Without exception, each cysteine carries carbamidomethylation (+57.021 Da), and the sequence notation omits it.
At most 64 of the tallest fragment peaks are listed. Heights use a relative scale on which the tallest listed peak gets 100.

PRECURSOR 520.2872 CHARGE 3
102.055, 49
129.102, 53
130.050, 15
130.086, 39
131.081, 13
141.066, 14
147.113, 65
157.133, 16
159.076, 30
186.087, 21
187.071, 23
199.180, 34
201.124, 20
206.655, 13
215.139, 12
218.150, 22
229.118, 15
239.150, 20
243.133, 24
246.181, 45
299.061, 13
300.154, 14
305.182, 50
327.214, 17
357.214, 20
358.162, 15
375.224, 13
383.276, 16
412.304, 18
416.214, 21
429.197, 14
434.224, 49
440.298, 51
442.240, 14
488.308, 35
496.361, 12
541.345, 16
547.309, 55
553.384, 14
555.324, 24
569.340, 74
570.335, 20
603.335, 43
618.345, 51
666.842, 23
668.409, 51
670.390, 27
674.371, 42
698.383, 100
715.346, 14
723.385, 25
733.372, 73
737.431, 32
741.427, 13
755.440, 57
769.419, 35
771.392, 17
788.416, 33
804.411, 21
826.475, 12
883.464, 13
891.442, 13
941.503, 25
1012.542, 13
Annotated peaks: y1 147.11, y2 218.15, y3 305.18, y4 434.22, y5 547.31, y6 618.35, y7 733.37, y8 804.41, y9 891.44, y13^2+ 666.84, y14^2+ 723.39, b3 383.28, b4 496.36, b5 553.38, b6 668.41, b7 755.44, b8 826.48, b9 941.50, b10 1012.54, y1-18 129.10, y1-17 130.09, y2-17 201.12, y4-18 416.21, b7-18 737.43, a2 199.18, internal-SA-28 131.08, internal-SA-18 141.07, internal-SA 159.08, internal-AD 187.07, internal-LE-28 215.14, internal-LE 243.13, internal-DAL 300.15, internal-RLG 327.21, internal-DALE 429.20, internal-LRLG 440.30, internal-RLGN[Deamidated] 442.24, imm(E) 102.06
Peptide call: LLRLGN[Deamidated]SADALESAK (0.99)
Molecular formula: C66H115N19O24; Mass error: +2.3 ppm; Protein match: Peroxisomal membrane protein 11B (PEX11B, O96011); Location: 58-72; Protein's organism: Homo sapiens; Order not fixed by the main ion series: none

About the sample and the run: Sample from Homo sapiens. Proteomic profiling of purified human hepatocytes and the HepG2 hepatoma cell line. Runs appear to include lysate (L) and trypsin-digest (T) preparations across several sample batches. Sample conditions: method: Q Exactive, LC-MS/MS. Proteins were digested with trypsin. Fragmentation = HCD.